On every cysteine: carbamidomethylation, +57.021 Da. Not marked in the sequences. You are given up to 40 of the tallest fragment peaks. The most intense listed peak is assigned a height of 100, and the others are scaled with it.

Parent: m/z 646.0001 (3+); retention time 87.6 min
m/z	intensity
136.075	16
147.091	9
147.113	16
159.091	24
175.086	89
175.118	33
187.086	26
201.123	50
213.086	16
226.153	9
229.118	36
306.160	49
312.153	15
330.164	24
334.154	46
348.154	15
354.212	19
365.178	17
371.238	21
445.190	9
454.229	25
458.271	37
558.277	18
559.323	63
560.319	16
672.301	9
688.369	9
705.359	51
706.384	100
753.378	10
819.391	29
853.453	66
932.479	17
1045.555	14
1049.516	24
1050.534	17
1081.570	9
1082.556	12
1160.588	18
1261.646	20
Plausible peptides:
* FWLDITDLLNPKDW[+31.9898]K 0.70
* FWIDITDLLNPKDW[+31.9898]K 0.20
Measured neutral mass: 1934.978 Da
Assignments, assuming the first:
mz,ion
147.113,y1
159.091,immonium W
306.160,a2
312.153,DIT-H2O internal
330.164,DIT internal
334.154,b2
348.154,y2-NH3
365.178,y2
445.190,DITD internal
705.359,y5
819.391,y6
932.479,y7
1045.555,y8
1160.588,y9
1261.646,y10

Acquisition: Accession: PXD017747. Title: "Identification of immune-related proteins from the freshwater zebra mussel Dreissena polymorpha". Species: Dreissena polymorpha. The protease here was trypsin. Instrument: Q Exactive HF.